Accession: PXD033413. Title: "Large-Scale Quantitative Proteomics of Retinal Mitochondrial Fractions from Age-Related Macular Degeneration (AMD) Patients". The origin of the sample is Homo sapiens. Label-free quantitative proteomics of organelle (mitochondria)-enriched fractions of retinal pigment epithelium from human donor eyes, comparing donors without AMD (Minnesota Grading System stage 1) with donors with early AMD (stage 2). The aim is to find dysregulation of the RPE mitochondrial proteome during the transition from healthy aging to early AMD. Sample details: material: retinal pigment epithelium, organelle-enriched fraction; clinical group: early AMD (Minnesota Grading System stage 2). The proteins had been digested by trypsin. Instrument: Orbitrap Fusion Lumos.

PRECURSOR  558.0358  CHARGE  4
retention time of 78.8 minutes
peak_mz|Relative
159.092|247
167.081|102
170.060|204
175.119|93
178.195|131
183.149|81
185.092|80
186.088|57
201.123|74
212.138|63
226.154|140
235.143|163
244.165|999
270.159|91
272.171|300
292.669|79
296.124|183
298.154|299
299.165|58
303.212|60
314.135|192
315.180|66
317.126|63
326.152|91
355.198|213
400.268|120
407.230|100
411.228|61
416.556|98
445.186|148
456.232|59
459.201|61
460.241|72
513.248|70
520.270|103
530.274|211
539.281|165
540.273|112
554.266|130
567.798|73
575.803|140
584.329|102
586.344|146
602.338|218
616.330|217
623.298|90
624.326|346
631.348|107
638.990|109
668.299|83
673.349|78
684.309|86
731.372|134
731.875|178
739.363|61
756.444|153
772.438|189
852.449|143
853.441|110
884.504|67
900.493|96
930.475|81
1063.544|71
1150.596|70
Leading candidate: WKPPM(+15.99)IDNPSYQGIWKPR (prob. 95%)
Mods: oxidation on M5; Molecular formula: C104H153N27O26S; Calculated monoisotopic mass: 2228.1201 Da; Error: -2.7 ppm; Share of listed intensity explained: 23%; From protein: Calnexin (CANX, P27824); Protein's organism: Homo sapiens; Precursor neutral mass: 2228.114 Da; Order taken from the database: W1-K2, P3-D7, S10-Y11, G13-I14
Peaks accounted for:
ion	m/z
Imm-W	159.092
y1	175.119
y2	272.171
b2-NH3	298.154
b2	315.180
y3	400.268
y10+++	411.228
y9++	567.798
y4	586.344
y10++	616.330
y16+++	638.990
y11++	673.349
y6	756.444
y7	884.504